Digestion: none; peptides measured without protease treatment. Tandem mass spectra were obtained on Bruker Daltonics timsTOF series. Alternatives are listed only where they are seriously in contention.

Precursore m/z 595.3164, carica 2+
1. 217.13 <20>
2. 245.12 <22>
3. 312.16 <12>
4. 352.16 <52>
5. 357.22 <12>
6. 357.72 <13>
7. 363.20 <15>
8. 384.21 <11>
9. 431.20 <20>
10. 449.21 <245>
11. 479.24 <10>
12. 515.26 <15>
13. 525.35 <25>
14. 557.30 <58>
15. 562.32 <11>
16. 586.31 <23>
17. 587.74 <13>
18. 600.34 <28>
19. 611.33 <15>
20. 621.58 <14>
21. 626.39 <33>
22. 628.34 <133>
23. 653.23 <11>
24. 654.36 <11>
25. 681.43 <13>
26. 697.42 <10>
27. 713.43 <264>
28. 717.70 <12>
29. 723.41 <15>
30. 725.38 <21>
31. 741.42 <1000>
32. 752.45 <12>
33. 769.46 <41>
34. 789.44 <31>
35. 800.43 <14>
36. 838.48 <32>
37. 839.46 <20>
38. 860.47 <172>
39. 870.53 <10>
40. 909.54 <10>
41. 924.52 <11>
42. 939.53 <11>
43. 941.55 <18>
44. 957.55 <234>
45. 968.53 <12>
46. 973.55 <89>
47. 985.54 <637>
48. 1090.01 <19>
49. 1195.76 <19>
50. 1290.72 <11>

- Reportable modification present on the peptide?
  The answer is no.

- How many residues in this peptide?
  It has 10 residues.

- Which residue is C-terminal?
  W, tryptophan.

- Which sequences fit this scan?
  {"DTIARALPFW": 0.99}

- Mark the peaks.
  352.16 y_2+
449.21 y_3+
789.44 y_6+
860.47 y_7+
973.55 y_8+
557.30 b_5+
628.34 b_6+
741.42 b_7+
838.48 b_8+
985.54 b_9+
431.20 y_3-H2O+
312.16 b_3-H2O+
723.41 b_7-H2O+
968.53 b_9-NH3+
600.34 a_6+
713.43 a_7+
957.55 a_9+
586.31 prec-H2O++

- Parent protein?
  Phosphoglycerate mutase 2 (PGAM2, P15259), residues 158 to 167; the same sequence is also encoded elsewhere (other genes: 2).

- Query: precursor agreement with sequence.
  -9.2 ppm, based on a calculated m/z of 595.3218.

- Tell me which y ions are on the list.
  y2, y3, y6, y7 and y8.